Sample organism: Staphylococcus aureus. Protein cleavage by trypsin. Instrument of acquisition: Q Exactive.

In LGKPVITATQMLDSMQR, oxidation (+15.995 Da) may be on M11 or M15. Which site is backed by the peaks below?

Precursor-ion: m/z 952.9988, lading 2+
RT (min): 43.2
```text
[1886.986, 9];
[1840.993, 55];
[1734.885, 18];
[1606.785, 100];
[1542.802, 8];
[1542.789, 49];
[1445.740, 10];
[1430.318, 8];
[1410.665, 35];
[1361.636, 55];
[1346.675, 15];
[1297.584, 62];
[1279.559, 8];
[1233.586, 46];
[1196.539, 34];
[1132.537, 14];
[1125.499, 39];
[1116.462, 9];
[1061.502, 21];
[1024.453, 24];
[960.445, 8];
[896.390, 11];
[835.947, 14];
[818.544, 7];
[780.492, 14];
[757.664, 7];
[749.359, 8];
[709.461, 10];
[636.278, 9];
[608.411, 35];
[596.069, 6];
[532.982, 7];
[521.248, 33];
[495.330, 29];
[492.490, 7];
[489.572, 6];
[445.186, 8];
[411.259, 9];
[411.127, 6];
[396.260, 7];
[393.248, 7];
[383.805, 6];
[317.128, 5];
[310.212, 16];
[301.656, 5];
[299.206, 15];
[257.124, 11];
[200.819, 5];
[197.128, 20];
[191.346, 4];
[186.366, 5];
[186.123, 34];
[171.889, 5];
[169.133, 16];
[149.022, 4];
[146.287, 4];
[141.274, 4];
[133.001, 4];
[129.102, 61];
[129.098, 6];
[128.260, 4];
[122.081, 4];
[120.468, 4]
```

Checked against y4 at 521.248, y5 at 636.278 and y6 at 749.359: M11 fits, no fit for M15. The site is M11: LGKPVITATQM(ox)LDSMQR.

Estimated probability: 99%
Fragment ions:
y4	521.25
y5	636.28
y6	749.36
y7	896.39
y8	1024.45
y9	1125.50
y10	1196.54
y11	1297.58
y12	1410.67
y14	1606.79
y15	1734.89
b3	299.21
b4	396.26
b5	495.33
b6	608.41
b7	709.46
b8	780.49
y9-CH4SO	1061.50
y10-CH4SO	1132.54
y11-CH4SO	1233.59
y12-CH4SO	1346.68
y13-CH4SO	1445.74
y14-CH4SO	1542.79
int(PV-CO)	169.13
int(GK)	186.12
int(PV)	197.13
int(PVI)	310.21
int(PVIT)	411.26